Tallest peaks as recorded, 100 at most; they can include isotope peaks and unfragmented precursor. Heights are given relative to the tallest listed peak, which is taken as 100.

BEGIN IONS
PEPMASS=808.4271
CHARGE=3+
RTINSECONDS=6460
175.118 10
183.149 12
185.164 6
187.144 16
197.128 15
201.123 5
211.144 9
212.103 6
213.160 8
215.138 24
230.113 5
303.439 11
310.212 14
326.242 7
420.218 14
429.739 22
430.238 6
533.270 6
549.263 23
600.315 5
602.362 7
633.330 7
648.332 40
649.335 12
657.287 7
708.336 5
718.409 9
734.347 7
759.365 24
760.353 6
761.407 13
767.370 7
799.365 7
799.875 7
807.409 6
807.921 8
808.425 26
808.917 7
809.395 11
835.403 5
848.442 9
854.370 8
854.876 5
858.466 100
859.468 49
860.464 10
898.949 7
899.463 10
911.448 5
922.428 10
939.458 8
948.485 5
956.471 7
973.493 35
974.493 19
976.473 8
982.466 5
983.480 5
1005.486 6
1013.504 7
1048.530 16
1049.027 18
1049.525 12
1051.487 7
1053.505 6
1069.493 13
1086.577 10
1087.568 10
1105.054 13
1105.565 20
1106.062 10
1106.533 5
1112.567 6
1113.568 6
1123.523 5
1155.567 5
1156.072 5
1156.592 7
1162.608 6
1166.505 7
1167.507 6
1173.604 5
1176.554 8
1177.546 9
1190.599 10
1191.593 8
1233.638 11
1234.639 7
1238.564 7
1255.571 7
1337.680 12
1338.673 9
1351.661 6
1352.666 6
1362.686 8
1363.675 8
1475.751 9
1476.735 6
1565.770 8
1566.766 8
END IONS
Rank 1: ITLANNPSHLEFIDPIVEGSTR
Estimated confidence: confident, 99%
Elemental formula: C107H171N29O35 | Theoretical neutral mass: 2422.2492 Da | Precursor error: +4.2 ppm | Matched intensity: 64% | Cleavages seen: 15 of 21 | Neutral mass: 2422.259 Da
Annotated peaks: 175.118 -> y1; 420.218 -> y4; 549.263 -> y5; 648.332 -> y6; 761.407 -> y7; 858.466 -> y8; 429.739 -> y8^2; 973.493 -> y9; 1086.577 -> y10; 1233.638 -> y11; 1362.686 -> y12; 1475.751 -> y13; 898.949 -> y16^2; 1048.530 -> y19^2; 1105.054 -> y20^2; 1155.567 -> y21^2; 215.138 -> b2; 948.485 -> b9; 1190.599 -> b11; 1337.680 -> b12; 1565.770 -> b14; 956.471 -> y9-17; 197.128 -> b2-18; 310.212 -> b3-18; 1173.604 -> b11-17; 187.144 -> a2; 808.425 -> parent^3; 183.149 -> int(PI-28); 185.164 -> int(IV-28); 211.144 -> int(PI); 212.103 -> int(NP); 213.160 -> int(IV); 430.238 -> y8^2+i; 649.335 -> y6+i; 859.468 -> y8+i; 860.464 -> y8+2i; 974.493 -> y9+i; 1049.027 -> y19^2+i; 1049.525 -> y19^2+2i; 1105.565 -> y20^2+i; 1106.062 -> y20^2+2i; 1156.072 -> y21^2+i; 1191.593 -> b11+i; 1234.639 -> y11+i; 1338.673 -> b12+i; 1566.766 -> b14+i
Likely co-fragmented peptide: LKYELAPPEAFDEYPEWEAK, 3+, precursor 809.06. Ions: 533.270 -> y4; 718.409 -> b6; 759.365 -> y6; 922.428 -> y7

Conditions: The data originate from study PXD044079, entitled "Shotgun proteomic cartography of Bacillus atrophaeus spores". Source species: Bacillus atrophaeus ATCC 9372. Sample conditions: strain: ATCC 9372; material: spores; extract: SDS-PAGE single band, trypsin digest. The peptides come from proteins digested with trypsin. The measurements were made on Q Exactive HF.